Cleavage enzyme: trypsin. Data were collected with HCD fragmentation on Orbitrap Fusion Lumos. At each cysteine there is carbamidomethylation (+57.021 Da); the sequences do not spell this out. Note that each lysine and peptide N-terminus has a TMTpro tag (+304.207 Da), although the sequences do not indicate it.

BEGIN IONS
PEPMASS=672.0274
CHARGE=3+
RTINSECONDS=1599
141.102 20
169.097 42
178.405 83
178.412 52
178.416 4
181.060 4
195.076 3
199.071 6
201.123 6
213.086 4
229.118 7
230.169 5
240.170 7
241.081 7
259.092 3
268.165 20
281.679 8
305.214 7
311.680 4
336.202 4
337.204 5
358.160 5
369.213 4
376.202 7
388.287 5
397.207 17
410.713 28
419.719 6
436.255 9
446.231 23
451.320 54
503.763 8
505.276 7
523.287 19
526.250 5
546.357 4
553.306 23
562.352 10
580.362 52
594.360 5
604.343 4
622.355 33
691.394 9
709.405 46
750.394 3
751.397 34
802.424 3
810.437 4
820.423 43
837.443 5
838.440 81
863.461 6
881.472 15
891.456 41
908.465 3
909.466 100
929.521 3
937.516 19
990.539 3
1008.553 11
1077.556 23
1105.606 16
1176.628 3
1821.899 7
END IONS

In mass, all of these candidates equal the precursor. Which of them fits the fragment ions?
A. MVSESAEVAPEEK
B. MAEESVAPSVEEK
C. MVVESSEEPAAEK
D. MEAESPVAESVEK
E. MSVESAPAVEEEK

MSVESAPAVEEEK, listed as E.

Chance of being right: 0.99
Explained peaks:
  141.102 int AP-CO
  169.097 int AP
  201.123 int VE-CO
  229.118 int VE
  241.081 int EE-H2O
  259.092 int EE
  268.165 int PAV
  281.679 y2-H2O(2+)
  305.214 cleaved tag
  358.160 int VEE
  397.207 int PAVE
  436.255 b1
  451.320 y1
  505.276 b2-H2O
  523.287 b2
  526.250 int PAVEE
  553.306 y7(2+)
  562.352 y2-H2O
  580.362 y2
  594.360 a3
  604.343 b3-H2O
  622.355 b3
  691.394 y3-H2O
  709.405 y3
  751.397 b4
  820.423 b5-H2O
  881.472 a6
  891.456 b6-H2O
  909.466 b6
  937.516 y5
  990.539 y6-H2O
  1008.553 y6
  1077.556 b8
  1105.606 y7
  1176.628 b9